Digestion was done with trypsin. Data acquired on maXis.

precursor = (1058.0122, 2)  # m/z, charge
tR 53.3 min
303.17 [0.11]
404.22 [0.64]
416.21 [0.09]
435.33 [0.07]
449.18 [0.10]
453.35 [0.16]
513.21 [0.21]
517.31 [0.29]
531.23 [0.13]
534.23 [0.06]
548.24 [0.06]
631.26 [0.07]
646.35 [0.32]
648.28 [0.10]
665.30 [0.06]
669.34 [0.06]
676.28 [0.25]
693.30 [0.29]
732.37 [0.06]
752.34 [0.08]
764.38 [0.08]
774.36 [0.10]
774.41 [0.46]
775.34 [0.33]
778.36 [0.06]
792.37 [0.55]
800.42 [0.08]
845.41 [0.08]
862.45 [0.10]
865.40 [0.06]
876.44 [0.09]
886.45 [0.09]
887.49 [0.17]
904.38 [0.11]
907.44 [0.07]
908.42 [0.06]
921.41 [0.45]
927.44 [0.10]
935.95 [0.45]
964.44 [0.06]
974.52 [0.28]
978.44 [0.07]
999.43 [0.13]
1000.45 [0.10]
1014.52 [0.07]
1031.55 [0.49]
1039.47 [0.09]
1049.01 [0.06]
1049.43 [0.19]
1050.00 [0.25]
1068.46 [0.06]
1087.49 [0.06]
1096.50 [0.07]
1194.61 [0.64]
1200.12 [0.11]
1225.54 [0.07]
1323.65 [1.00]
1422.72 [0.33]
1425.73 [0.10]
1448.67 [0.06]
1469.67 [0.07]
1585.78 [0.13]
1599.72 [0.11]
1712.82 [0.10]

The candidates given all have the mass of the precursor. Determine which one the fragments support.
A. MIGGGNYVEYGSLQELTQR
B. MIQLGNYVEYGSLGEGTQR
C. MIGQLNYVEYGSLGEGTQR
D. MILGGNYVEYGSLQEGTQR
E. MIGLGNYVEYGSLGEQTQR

A - MIGGGNYVEYGSLQELTQR.

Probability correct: 99%
Interpreted peaks: 1323.65 y11, 404.22 y3, 1194.61 y10, 792.37 b8, 1031.55 y9, 774.41 y6, 935.95 y17++, 921.41 b9, 1422.72 y12, 775.34 b8-NH3, 646.35 y5, 517.31 y4, 693.30 b7, 974.52 y8, 676.28 b7-NH3, 513.21 b6-NH3, 887.49 y7, 1585.78 y13, 904.38 b9-NH3, 303.17 y2, 927.44 y17-NH3++, 774.36 b8-H2O, 1469.67 b14, 907.44 y16++, 1014.52 y9-NH3, 665.30 a7, 1049.01 parent-H2O++